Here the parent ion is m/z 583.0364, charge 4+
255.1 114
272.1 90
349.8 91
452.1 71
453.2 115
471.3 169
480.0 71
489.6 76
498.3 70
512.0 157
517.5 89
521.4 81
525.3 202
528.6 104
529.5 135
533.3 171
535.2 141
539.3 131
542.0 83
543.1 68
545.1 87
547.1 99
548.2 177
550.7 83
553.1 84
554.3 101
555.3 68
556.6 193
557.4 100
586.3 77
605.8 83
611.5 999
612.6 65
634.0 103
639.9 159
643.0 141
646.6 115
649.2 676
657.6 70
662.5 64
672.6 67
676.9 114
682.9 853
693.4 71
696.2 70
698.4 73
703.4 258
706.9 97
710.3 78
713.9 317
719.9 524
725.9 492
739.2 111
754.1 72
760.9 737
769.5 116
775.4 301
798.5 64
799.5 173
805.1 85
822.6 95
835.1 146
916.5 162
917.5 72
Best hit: GPETLYAGQKLN[Deamidated]DNEWHTVR
Confidence in the match: 75%
Runners-up: GPETLYAGQKLNDN[Deamidated]EWHTVR, probability 20%
Positional isomers that this scan does not fully resolve.
Annotation, taking the likeliest candidate:
- y5(2+), 349.8
- b5, 498.3
- y9(2+), 586.3
- y15(3+), 611.5
- y10(2+), 643.0
- y16(3+), 649.2
- y17(3+), 682.9
- y5, 698.4
- y11(2+), 706.9
- y18(3+), 725.9
- y13(2+), 799.5
- y14(2+), 835.1
- y15(2+), 916.5

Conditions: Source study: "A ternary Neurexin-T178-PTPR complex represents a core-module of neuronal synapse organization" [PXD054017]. Organisms in this study: Mus musculus and Rattus norvegicus. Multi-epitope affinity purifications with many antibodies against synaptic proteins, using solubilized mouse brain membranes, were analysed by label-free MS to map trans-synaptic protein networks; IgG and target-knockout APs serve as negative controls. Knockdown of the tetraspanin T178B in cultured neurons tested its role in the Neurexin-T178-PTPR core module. The sample: material: brain membrane fraction; treatment: affinity purification with anti-NRX3; method: Orbitrap Elite, CID top10. The peptides come from proteins digested with trypsin. Expect fragment mass errors of up to 0.5 m/z.